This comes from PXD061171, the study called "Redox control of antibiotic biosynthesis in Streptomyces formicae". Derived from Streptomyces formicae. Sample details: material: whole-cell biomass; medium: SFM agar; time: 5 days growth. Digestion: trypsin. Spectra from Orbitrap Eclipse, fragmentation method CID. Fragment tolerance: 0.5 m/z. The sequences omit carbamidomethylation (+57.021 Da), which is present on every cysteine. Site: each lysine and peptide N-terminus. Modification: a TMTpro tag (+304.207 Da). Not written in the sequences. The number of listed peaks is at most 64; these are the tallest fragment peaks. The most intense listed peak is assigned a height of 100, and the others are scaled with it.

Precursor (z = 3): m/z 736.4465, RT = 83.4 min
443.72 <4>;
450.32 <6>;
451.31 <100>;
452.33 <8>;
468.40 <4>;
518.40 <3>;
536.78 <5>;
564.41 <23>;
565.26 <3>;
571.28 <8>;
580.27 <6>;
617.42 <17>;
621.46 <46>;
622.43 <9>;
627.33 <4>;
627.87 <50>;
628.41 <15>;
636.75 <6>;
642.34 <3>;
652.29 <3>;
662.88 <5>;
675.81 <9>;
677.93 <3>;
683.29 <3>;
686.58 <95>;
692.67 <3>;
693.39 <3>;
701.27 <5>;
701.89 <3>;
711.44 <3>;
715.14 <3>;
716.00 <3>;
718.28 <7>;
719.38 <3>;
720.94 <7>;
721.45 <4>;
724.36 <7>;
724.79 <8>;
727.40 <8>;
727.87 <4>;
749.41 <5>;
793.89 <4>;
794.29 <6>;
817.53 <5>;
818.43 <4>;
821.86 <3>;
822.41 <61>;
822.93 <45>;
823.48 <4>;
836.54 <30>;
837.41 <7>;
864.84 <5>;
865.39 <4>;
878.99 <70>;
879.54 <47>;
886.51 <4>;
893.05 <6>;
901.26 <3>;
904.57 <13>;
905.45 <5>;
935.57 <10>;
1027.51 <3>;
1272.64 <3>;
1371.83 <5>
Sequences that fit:
1) AAAVISSPASLVSQGIK (confident, 99%)
Mods: only the fixed ones
Elemental formula: C86[13C]14H173N21[15N]4O29
Calculated monoisotopic mass: 2206.3182 Da
Mass error: -0.2 ppm
Cleavages seen: 9 of 16
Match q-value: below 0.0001
Source protein: Putative integral membrane protein (KY5_3838, A0A291QBH4)
Protein positions: 349-365
Observed mass: 2206.318 Da
Fragment assignments:
443.72 <4> unknown;
450.32 <6> unknown;
451.31 <100> y1;
452.33 <8> y1 iso1;
468.40 <4> unknown;
518.40 <3> b3;
536.78 <5> unknown;
564.41 <23> y2;
565.26 <3> y2 iso1;
571.28 <8> b10-H2O^2;
580.27 <6> unknown;
617.42 <17> b4;
621.46 <46> y3;
622.43 <9> y3 iso1;
627.33 <4> unknown;
627.87 <50> b11-H2O^2;
628.41 <15> unknown;
636.75 <6> unknown;
642.34 <3> unknown;
652.29 <3> unknown;
662.88 <5> unknown;
675.81 <9> unknown;
677.93 <3> unknown;
683.29 <3> unknown;
686.58 <95> b12^2;
692.67 <3> unknown;
693.39 <3> unknown;
701.27 <5> unknown;
701.89 <3> unknown;
711.44 <3> unknown;
715.14 <3> unknown;
716.00 <3> unknown;
718.28 <7> unknown;
719.38 <3> unknown;
720.94 <7> unknown;
721.45 <4> unknown;
724.36 <7> unknown;
724.79 <8> unknown;
727.40 <8> unknown;
727.87 <4> unknown;
749.41 <5> unknown;
793.89 <4> unknown;
794.29 <6> unknown;
817.53 <5> b6;
818.43 <4> unknown;
821.86 <3> unknown;
822.41 <61> b15^2;
822.93 <45> unknown;
823.48 <4> unknown;
836.54 <30> y5;
837.41 <7> y5 iso1;
864.84 <5> unknown;
865.39 <4> unknown;
878.99 <70> b16^2;
879.54 <47> unknown;
886.51 <4> b7-H2O;
893.05 <6> unknown;
901.26 <3> unknown;
904.57 <13> b7;
905.45 <5> b7 iso1;
935.57 <10> y6;
1027.51 <3> unknown;
1272.64 <3> unknown;
1371.83 <5> b12